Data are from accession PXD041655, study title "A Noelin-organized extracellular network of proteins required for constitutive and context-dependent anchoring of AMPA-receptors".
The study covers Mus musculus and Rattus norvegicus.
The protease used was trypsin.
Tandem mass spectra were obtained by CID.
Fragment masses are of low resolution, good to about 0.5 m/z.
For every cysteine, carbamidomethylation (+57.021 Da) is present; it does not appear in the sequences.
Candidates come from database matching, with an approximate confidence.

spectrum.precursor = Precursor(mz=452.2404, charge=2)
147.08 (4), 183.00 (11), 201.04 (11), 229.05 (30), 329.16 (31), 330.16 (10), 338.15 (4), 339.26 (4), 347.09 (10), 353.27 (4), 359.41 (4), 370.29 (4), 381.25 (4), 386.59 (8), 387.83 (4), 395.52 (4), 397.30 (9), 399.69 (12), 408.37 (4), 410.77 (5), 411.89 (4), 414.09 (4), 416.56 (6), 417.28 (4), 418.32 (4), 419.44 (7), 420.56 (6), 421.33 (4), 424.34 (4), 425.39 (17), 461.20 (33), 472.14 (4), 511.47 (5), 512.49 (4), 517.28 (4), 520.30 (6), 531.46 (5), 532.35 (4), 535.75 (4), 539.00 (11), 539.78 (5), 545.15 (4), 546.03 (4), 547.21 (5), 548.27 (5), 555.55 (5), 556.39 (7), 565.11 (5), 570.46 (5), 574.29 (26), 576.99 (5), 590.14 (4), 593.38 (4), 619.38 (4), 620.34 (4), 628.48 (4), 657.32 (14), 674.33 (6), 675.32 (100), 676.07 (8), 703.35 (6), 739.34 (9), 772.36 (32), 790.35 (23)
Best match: LDTLNAEK
Reliability: 0.99
Elemental formula: C38H66N10O15
Precursor error: -5.2 ppm
Bond coverage: 6 of 7
Neutral mass: 902.466 Da
Explained peaks: 147.08 is y_1 | 347.09 is y_3 | 461.20 is y_4 | 574.29 is y_5 | 675.32 is y_6 | 790.35 is y_7 | 229.05 is b_2 | 657.32 is y_6-H2O | 772.36 is y_7-H2O | 739.34 is b_7-H2O | 201.04 is a_2 | 329.16 is y_3-H2O or y_6-H2O²⁺